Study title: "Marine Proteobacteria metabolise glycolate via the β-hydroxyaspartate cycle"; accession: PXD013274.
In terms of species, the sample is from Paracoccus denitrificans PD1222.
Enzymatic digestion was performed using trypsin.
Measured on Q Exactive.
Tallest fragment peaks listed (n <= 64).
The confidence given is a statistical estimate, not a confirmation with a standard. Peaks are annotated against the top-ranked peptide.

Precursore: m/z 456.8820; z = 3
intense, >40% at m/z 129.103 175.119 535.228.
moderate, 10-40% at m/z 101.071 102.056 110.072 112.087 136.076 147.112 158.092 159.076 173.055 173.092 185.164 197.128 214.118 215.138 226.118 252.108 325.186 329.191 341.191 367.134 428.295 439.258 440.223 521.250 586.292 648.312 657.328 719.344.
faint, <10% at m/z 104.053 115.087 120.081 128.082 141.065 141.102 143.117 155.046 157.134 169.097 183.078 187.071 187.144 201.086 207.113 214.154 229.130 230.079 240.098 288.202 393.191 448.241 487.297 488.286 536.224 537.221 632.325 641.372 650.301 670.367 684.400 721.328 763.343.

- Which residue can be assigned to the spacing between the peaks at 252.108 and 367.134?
  Taking the difference yields 115.026, in agreement with aspartate (D), residue mass 115.027.

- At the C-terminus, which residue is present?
  The residue is arginine (R).

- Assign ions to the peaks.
  175.119 y1, 393.191 y3, 521.250 y4, 650.301 y5, 721.328 y6, 252.108 b2, 367.134 b3, 535.228 b5, 648.312 b6, 719.344 b7, 158.092 y1-NH3, 329.191 y3-CH4SO, 586.292 y5-CH4SO, 657.328 y6-CH4SO, 101.071 immonium Q, 102.056 immonium E, 104.053 immonium M, 110.072 immonium H, 112.087 immonium R-NH3

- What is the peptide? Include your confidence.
  NHDPALAEQAM(+15.99)R (99%)

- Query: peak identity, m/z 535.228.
  The peak at m/z 535.228 is assigned to b5, which represents the first 5 residues (NHDPA), charge 1+.

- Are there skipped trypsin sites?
  No site was missed.

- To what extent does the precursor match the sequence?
  The mass error is -0.7 ppm, as the calculated m/z is 456.8823.

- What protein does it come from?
  Transcriptional regulator, GntR family (Pden_5067, A1BC83), residues 192 to 203.